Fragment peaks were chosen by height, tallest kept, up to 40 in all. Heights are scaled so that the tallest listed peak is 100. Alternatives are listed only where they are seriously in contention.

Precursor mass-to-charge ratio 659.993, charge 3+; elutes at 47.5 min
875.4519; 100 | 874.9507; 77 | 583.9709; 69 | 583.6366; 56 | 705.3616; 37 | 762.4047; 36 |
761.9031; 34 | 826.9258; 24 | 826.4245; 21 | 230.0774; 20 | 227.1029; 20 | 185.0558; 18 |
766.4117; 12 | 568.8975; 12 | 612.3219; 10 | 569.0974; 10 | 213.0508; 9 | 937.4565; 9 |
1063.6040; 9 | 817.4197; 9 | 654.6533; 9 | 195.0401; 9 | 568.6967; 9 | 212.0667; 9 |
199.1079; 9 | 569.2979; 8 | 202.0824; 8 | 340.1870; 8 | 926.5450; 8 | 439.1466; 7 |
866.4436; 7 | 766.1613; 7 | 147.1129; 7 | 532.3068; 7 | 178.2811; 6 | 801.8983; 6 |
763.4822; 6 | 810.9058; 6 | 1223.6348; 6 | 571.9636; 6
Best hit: DNPEIWC(cam)HYLRLFSK
Confidence in the match: firm
Modified residues: carbamidomethylation on C7; Matched intensity: 79%; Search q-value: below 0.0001; Order not fixed by the main ion series: D1-N2, L10-S14
Fragment matches:
875.4519; 100 [y13++ iso1] | 874.9507; 77 [y13++] | 583.9709; 69 [y13+++ iso1] | 583.6366; 56 [y13+++] | 705.3616; 37 [y10++] | 762.4047; 36 [y11++ iso1] |
761.9031; 34 [y11++] | 826.9258; 24 [y12++ iso1] | 826.4245; 21 [y12++] | 230.0774; 20 [b2+] | 227.1029; 20 [?] | 185.0558; 18 [?] |
766.4117; 12 [?] | 568.8975; 12 [?] | 612.3219; 10 [y9++] | 569.0974; 10 [?] | 213.0508; 9 [b2-NH3+] | 937.4565; 9 [?] |
1063.6040; 9 [y8+] | 817.4197; 9 [y12-H2O++] | 654.6533; 9 [?] | 195.0401; 9 [?] | 568.6967; 9 [?] | 212.0667; 9 [b2-H2O+] |
199.1079; 9 [?] | 569.2979; 8 [?] | 202.0824; 8 [a2+] | 340.1870; 8 [int. PEI] | 926.5450; 8 [y7+] | 439.1466; 7 [b4-NH3+] |
866.4436; 7 [y13-NH3++] | 766.1613; 7 [?] | 147.1129; 7 [y1+] | 532.3068; 7 [y8++] | 178.2811; 6 [?] | 801.8983; 6 [?] |
763.4822; 6 [y6+] | 810.9058; 6 [?] | 1223.6348; 6 [y9+] | 571.9636; 6 [?]

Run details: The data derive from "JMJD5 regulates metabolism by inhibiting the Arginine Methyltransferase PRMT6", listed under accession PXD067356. Organisms in this study: Homo sapiens and Mus musculus. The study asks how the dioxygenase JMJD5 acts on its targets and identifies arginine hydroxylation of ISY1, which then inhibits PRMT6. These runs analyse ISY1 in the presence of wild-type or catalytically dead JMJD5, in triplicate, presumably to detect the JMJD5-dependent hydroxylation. Recorded for this sample: genotype: JMJD5 catalytically dead mutant. Cleaved with trypsin. MS/MS on Orbitrap Fusion Lumos, fragmentation by HCD.